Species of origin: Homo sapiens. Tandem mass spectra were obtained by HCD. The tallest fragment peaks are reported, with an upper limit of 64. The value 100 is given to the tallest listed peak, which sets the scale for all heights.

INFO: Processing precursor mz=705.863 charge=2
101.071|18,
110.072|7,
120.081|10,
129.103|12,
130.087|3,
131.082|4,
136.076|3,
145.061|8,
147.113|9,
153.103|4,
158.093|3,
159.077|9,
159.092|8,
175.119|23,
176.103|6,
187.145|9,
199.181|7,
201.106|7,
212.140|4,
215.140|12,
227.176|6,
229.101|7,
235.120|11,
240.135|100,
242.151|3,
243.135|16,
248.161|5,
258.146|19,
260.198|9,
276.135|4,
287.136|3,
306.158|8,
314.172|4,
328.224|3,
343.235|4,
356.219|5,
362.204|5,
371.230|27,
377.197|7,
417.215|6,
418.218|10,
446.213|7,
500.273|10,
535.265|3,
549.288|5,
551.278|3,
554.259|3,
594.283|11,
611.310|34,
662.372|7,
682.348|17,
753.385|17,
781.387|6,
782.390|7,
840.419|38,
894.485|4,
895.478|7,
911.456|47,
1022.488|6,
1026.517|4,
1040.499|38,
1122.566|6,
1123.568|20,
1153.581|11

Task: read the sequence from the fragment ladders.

Precursor m/z 705.863, charge 2+, neutral mass 1409.711 Da.

y ladder from the C-terminus, baseline water + proton = 19.018:
y1 175.119: +156.101 = R
y2 306.158: +131.039 = M
y3 377.197: +71.039 = A
y5 611.310: +234.113 = a gap, perhaps A + Y, or F + S, or H + P
y6 682.348: +71.038 = A
y7 753.385: +71.037 = A
y8 840.419: +87.034 = S
y9 911.456: +71.037 = A
y10 1040.499: +129.043 = E
y11 1153.581: +113.082 = L/I
Between the last y ion and the whole peptide (MH+): 257.14 = a gap, perhaps E + K, or R + T

The b ions, taken from the N-terminus, build up from a proton (1.007):
b 145.061: +144.054 = a gap, perhaps G + S
b 258.146: +113.085 = L/I
b 371.230: +113.084 = L/I
b 500.273: +129.043 = E

Together the steps give [144.054]LLEASAA[234.113]AMR, with each open stretch written as its mass. Leu and Ile weigh the same, so both are written L.

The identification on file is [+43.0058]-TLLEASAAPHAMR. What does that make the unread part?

144.054 = [+43.0058]-T (calculated 144.053)
234.113 = PH (calculated 234.112)
Total: 1409.709 Da calculated, 1409.711 Da from the precursor.

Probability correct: 99%
Fragment ions: 110.072 (Imm-H) | 131.082 (internal AS-CO) | 145.061 (b1) | 158.093 (y1-NH3) | 159.077 (internal AS) | 175.119 (y1) | 199.181 (internal LL-CO) | 215.140 (internal LE-CO) | 227.176 (internal LL) | 235.120 (internal PH) | 240.135 (b2-H2O) | 243.135 (internal LE) | 258.146 (b2) | 306.158 (y2) | 314.172 (internal LEA) | 343.235 (a3) | 356.219 (internal LLE) | 371.230 (b3) | 377.197 (y3) | 500.273 (b4) | 594.283 (y5-NH3) | 611.310 (y5) | 682.348 (y6) | 753.385 (y7) | 840.419 (y8) | 911.456 (y9) | 1022.488 (y10-H2O) | 1040.499 (y10) | 1153.581 (y11)